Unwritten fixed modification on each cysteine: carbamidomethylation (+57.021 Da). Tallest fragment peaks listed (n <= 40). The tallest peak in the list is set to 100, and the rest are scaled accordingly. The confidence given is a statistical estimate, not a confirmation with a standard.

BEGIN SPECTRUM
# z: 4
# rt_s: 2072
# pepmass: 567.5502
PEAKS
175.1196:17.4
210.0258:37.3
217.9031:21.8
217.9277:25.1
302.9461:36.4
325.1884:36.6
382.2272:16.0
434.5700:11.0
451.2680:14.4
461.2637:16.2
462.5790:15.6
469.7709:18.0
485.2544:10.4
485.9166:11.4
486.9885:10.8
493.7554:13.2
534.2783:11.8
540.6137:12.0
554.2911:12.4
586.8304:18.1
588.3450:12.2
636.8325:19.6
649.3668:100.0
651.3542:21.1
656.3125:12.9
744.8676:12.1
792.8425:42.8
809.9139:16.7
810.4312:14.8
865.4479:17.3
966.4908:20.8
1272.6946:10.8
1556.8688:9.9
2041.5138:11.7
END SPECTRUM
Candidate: KVKREPAEPHETSEPTYLR 90%
Elemental formula: C99H159N29O32; Precursor mass error: +0.5 ppm; Backbone bonds with an ion: 7 of 18; Source protein: Methylcytosine dioxygenase TET2 (TET2, Q6N021); Residues: 1948-1966; Organism: Homo sapiens; Measured neutral mass: 2266.172 Da
Assigned peaks:
mz,ion
175.1196,y1
451.2680,y3
649.3668,y5
325.1884,y5++
865.4479,y7
966.4908,y8
469.7709,b8++
586.8304,b10++
651.3542,b11++
434.5700,b11+++
809.9139,b14++
656.3125,y11-H2O++
461.2637,b8-NH3++

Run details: Species of origin: Homo sapiens. Experimental condition: strain: HEK293; material: cells; extract: FLAG immunoprecipitation. Proteins were cut into peptides with trypsin. Instrument: Q Exactive HF, HCD.